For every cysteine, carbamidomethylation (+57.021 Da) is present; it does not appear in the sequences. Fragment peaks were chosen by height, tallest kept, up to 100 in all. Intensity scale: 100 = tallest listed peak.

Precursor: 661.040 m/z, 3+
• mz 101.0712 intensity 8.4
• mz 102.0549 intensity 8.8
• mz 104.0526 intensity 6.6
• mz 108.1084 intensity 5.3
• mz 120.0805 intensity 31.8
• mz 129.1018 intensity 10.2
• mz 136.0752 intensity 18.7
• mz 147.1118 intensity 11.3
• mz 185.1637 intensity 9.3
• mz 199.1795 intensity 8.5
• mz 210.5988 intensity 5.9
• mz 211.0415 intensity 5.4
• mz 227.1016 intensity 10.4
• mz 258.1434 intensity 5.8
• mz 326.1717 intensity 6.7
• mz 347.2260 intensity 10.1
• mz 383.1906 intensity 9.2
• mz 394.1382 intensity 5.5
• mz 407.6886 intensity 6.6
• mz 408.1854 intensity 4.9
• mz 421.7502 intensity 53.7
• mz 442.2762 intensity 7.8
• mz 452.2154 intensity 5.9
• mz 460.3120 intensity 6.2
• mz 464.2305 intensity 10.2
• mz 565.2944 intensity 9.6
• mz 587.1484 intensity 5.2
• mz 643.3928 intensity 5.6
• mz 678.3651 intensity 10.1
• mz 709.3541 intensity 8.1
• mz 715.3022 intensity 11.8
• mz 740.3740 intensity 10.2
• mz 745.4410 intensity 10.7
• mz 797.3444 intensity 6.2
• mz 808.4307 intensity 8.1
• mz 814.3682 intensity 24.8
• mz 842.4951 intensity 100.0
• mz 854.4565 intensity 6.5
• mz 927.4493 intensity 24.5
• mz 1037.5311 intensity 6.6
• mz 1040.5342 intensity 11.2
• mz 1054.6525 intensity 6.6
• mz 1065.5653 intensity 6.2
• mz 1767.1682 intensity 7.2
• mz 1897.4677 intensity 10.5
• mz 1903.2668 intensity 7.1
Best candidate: WAEQEAVILVPGDIISIK 0.99
Calculated monoisotopic mass: 1980.0932 Da
Intensity explained: 55%
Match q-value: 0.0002
Precursor neutral mass: 1980.098 Da
Order not shown by the fragments: W1-A6, G12-I14, S16-I17
Peak identities: 147.1118 = y1, 347.2260 = y3, 460.3120 = y4, 745.4410 = y7, 842.4951 = y8, 421.7502 = y8++, 1054.6525 = y10, 715.3022 = b6, 814.3682 = b7, 927.4493 = b8, 1040.5342 = b9, 129.1018 = y1-H2O, 797.3444 = b7-NH3, 383.1906 = internal PGDI, 101.0712 = immonium Q, 102.0549 = immonium E

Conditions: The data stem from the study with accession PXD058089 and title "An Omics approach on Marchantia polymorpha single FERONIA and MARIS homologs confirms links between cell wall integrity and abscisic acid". Material from Marchantia polymorpha was analysed. Conditions of this sample: run type: fraction series; material: thallus with rhizoids; pooled conditions: Tak-1, Tak-2, Mpfer-1, Mpmri-1; extract: strong cation exchange fractionation; fraction: SCX fraction 7. Proteolysis was carried out with trypsin. Mass spectrometer: Q Exactive Plus. Fragmentation method: HCD.